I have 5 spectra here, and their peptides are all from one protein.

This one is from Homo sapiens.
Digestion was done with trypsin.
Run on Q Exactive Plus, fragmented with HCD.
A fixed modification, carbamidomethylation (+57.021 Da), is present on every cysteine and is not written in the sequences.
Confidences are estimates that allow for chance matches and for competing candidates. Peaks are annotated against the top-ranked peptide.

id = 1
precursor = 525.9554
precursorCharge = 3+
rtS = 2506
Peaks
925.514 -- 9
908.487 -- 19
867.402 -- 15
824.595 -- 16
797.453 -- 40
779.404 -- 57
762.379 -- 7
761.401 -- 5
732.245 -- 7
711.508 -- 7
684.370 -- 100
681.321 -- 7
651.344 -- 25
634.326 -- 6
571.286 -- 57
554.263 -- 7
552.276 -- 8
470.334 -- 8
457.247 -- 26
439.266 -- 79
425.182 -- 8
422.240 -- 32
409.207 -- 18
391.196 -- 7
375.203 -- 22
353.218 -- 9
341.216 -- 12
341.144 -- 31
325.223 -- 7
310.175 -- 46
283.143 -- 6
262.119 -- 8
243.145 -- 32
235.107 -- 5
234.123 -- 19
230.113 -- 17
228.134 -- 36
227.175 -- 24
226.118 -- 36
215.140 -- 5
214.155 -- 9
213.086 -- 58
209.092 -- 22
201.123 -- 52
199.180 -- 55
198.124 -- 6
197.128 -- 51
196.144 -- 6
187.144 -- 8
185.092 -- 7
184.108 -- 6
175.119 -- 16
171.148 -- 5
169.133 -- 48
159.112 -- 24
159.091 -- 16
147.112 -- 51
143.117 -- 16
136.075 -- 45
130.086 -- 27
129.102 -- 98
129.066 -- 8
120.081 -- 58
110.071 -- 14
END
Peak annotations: 147.112 [y1 +K]; 310.175 [y2 +Y]; 457.247 [y3 +F]; 571.286 [y4 +N]; 684.370 [y5 +I]; 797.453 [y6 +I]; 925.514 [y7 +Q]; 243.145 [b2 +NK]; 439.266 [b4 +PV]; 651.344 [b6 +PD]; 779.404 [b7 +Q]; 129.102 [y1-H2O]; 130.086 [y1-NH3]; 554.263 [y4-NH3]; 908.487 [y7-NH3]; 226.118 [b2-NH3]; 422.240 [b4-NH3]; 762.379 [b7-NH3]; 169.133 [internal-PV-CO]; 185.092 [internal-PD-CO]; 197.128 [internal-PV]; 199.180 [internal-II-CO]; 213.086 [internal-PD]; 227.175 [internal-II]; 228.134 [internal-IN]; 234.123 [internal-NF-CO]; 262.119 [internal-NF]; 325.223 [internal-KPV]; 341.144 [internal-PDQ]; 341.216 [internal-IIN]; 375.203 [internal-INF]; 409.207 [internal-PVPD]; 425.182 [internal-NFY]; 120.081 [Imm-F]; 136.075 [Imm-Y]
Shortlist: {"NKPVPDQIINFYK": "99%"}

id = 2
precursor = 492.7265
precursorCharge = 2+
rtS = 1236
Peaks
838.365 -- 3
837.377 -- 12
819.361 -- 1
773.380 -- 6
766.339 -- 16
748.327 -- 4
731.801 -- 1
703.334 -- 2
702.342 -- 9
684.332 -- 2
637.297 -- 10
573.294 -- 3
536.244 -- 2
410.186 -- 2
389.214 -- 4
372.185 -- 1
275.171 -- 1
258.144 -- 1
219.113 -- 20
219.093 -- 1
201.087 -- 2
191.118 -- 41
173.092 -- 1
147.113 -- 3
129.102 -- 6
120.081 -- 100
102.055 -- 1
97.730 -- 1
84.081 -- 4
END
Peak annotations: 147.113 [y1 +K]; 275.171 [y2 +Q]; 389.214 [y3 +N]; 536.244 [y4 +M(ox)]; 637.297 [y5 +T]; 766.339 [y6 +E]; 837.377 [y7 +A]; 219.113 [b2 +FA]; 129.102 [y1-H2O]; 258.144 [y2-NH3]; 372.185 [y3-NH3]; 702.342 [y6-CH4SO]; 748.327 [y6-H2O]; 773.380 [y7-CH4SO]; 819.361 [y7-H2O]; 410.186 [y7-H2O++]; 191.118 [a2]; 173.092 [internal-AE-CO]; 201.087 [internal-AE]; 84.081 [Imm-K-NH3]; 102.055 [Imm-E]; 120.081 [Imm-F]
Shortlist: {"FAETM(ox)NQK": "99%"}

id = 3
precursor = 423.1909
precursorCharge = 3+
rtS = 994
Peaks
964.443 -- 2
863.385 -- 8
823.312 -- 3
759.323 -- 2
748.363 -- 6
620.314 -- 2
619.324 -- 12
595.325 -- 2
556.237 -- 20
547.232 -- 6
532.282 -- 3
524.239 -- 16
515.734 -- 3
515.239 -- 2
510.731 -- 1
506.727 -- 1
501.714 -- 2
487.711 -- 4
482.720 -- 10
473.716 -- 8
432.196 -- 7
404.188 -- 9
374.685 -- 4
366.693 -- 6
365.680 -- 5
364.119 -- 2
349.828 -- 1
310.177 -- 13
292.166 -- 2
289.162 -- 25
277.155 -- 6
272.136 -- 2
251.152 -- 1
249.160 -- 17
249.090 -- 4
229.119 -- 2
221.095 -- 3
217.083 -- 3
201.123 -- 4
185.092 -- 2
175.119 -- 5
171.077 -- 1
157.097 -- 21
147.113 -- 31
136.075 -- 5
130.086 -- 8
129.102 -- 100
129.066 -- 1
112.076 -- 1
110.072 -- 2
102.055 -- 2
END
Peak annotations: 175.119 [y1 +R]; 289.162 [y2 +N]; 404.188 [y3 +D]; 532.282 [y4 +K]; 748.363 [y6 +ES]; 374.685 [y6++]; 863.385 [y7 +D]; 432.196 [y7++]; 482.720 [y8++ +T]; 556.237 [y9++ +M(ox)]; 157.097 [b2 +GV]; 547.232 [b10++]; 272.136 [y2-NH3]; 365.680 [y6-H2O++]; 473.716 [y8-H2O++]; 524.239 [y9-CH4SO++]; 129.102 [a2]; 217.083 [internal-TD]; 221.095 [internal-M(ox)T-CO]; 249.090 [internal-M(ox)T]; 364.119 [internal-M(ox)TD]; 102.055 [Imm-E]
Shortlist: {"GVM(ox)TDESKDNR": "99%"}

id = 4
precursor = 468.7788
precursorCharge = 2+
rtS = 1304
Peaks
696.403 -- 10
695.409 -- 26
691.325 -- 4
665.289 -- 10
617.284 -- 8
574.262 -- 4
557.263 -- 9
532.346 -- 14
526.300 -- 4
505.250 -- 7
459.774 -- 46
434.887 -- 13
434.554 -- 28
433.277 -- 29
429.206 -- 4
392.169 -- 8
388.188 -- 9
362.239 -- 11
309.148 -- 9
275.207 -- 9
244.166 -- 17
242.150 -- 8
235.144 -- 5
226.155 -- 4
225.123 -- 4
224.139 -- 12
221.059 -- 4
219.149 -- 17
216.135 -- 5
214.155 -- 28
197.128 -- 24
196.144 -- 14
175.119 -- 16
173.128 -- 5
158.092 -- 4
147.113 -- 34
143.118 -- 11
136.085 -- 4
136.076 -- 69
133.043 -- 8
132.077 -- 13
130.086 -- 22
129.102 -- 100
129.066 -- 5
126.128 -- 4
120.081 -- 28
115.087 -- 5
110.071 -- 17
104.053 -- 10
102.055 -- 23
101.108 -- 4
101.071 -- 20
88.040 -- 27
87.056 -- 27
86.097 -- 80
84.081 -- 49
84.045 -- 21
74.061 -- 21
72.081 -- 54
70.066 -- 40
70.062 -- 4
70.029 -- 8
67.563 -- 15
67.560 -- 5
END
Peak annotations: 147.113 [y1 +K]; 275.207 [y2 +K]; 362.239 [y3 +S]; 433.277 [y4 +A]; 532.346 [y5 +V]; 695.409 [y6 +Y]; 242.150 [b2 +QL]; 129.102 [y1-H2O]; 130.086 [y1-NH3]; 224.139 [b2-H2O]; 225.123 [b2-NH3]; 388.188 [b3-NH3]; 101.071 [a1]; 214.155 [a2]; 459.774 [prec-H2O++]; 216.135 [internal-SK]; 72.081 [Imm-V]; 84.045 [Imm-Q-NH3]; 84.081 [Imm-K-NH3]; 86.097 [Imm-L/I]; 101.108 [Imm-K]; 136.076 [Imm-Y]
Shortlist: {"QLYVASKK": "99%"}

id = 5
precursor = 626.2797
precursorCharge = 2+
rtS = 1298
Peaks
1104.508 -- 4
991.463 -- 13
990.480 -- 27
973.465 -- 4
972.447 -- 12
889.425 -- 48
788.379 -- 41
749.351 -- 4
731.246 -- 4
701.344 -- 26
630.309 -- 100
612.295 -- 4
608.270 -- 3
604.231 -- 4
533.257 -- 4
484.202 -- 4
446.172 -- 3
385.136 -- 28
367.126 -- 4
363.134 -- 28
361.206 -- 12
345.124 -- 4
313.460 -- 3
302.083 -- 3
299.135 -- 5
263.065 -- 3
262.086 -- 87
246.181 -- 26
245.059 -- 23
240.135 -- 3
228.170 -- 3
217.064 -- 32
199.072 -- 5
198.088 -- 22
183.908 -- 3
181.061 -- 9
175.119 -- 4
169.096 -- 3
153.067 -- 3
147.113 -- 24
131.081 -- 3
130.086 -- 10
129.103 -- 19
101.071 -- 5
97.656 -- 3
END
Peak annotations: 147.113 [y1 +K]; 246.181 [y2 +V]; 361.206 [y3 +D]; 533.257 [y5 +GD]; 630.309 [y6 +P]; 701.344 [y7 +A]; 788.379 [y8 +S]; 889.425 [y9 +T]; 990.480 [y10 +T]; 1104.508 [y11 +N]; 262.086 [b2 +M(ox)N]; 363.134 [b3 +T]; 129.103 [y1-H2O]; 130.086 [y1-NH3]; 228.170 [y2-H2O]; 612.295 [y6-H2O]; 198.088 [b2-CH4SO]; 245.059 [b2-NH3]; 299.135 [b3-CH4SO]; 345.124 [b3-H2O]; 446.172 [b4-H2O]; 169.096 [internal-AP]; 385.136 [internal-PGDD]; 484.202 [internal-PGDDV]
Shortlist: {"M(ox)NTTSAPGDDVK": "99%"}

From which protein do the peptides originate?
Dedicator of cytokinesis protein 2 (DOCK2, Q92608).